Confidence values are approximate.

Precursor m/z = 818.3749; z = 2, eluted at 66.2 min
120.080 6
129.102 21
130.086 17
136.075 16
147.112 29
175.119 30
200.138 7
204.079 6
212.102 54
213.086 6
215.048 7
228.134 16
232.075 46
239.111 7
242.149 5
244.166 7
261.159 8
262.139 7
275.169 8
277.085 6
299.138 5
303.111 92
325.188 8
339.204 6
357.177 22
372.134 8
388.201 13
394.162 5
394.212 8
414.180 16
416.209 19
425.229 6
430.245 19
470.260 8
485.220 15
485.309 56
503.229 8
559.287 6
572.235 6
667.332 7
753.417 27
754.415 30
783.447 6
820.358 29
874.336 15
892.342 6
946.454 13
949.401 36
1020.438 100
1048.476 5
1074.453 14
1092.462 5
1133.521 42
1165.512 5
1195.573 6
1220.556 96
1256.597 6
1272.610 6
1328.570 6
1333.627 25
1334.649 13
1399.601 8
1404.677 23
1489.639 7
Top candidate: AC(cam)ALSIAESC(cam)R(cit)PGDK - 75%
Peak identities:
y(1)	147.112
y(2)	262.139
y(4)	416.209
y(7)	820.358
y(8)	949.401
y(9)	1020.438
y(10)	1133.521
y(12)	1333.627
y(13)	1404.677
b(2)	232.075
b(3)	303.111
b(5)	503.229
b(14)	1489.639
y(1)-H2O	129.102
y(1)-NH3	130.086
b(5)-H2O	485.220
a(2)	204.079

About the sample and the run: Species of origin: Mus musculus. The sample: genotype: wild type. The peptides result from digestion with trypsin. Instrument used: Q Exactive Plus. Fragmentation used: HCD.